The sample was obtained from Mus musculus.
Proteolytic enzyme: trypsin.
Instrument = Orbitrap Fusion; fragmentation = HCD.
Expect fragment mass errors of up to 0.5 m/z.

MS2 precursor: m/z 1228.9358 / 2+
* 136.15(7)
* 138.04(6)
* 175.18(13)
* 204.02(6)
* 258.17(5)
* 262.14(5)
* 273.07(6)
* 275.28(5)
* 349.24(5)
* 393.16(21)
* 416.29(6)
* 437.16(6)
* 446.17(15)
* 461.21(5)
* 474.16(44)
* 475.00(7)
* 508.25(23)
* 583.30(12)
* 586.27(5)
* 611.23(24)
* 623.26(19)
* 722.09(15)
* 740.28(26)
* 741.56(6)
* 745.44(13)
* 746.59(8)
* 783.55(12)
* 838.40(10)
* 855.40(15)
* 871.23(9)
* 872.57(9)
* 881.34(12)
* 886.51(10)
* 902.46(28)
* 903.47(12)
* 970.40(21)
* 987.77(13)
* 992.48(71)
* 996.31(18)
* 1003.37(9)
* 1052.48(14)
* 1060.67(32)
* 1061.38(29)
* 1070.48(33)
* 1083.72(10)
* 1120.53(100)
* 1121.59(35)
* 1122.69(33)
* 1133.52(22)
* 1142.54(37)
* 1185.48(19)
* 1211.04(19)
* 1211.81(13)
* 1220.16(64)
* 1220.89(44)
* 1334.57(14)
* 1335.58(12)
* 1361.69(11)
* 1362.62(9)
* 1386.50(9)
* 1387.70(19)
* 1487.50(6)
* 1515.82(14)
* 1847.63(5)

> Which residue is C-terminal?
Arginine (R).

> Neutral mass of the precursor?
2455.857 Da. Working: subtract the proton mass 1.00728 from the m/z, then multiply by 2.

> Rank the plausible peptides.
[Acetyl]-MYHHEDDTNSDMNSDDDMSR 0.99

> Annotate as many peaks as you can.
992.48: y17++ | 1220.16: precursor-H2O++ | 1220.89: precursor-NH3++ | 474.16: b3 | 1142.54: y19++ | 1070.48: y9 | 1060.67: y18++ | 740.28: b5 | 611.23: b4 | 508.25: y4 | 970.40: b7 | 393.16: y3 | 623.26: y5 | 1185.48: b9 or y10 | 446.17: a3 | 855.40: b6 | 175.18: y1 | 583.30: a4 | 1386.50: y12 | 136.15: imm. Y | 475.00: b3 isotope | 1487.50: y13 | 262.14: y2

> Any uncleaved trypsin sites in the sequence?
No missed cleavages.